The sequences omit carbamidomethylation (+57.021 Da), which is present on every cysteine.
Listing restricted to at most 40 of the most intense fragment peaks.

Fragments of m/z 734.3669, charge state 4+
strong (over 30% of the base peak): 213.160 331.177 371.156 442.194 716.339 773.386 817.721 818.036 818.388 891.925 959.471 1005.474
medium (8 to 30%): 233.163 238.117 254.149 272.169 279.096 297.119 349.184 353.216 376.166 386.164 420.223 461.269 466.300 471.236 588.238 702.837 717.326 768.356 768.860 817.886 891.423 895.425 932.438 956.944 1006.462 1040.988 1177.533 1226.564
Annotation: b2 213.160, internal PSAD 371.156, internal PMF 376.166, internal PSADA 442.194, y4 461.269, b5-H2O 466.300, y12^2 702.837, y13^2 768.356, y13^2 M+1 768.860, y14^2 817.886, y15^2 891.423, y15^2 M+1 891.925, y16^2 956.944, y17^2 1005.474, y18^2 1040.988, y21^2 1177.533
Top candidate: VIISAPSADAPMFVMGVN[+0.9840]HEKYDNSLK
Confidence: favoured, 70%
Could also be: another sequence or form - outside chance, 30%

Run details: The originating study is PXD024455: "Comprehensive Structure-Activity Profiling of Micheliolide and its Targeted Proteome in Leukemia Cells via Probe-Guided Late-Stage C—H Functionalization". Organism(s): Homo sapiens. Sample conditions: strain: M9-ENL1; material: cell lysate; extract: neutravidin pull-down with biotinylated micheliolide probe. Digest: trypsin. Note that the data were acquired on Q Exactive Plus with HCD fragmentation.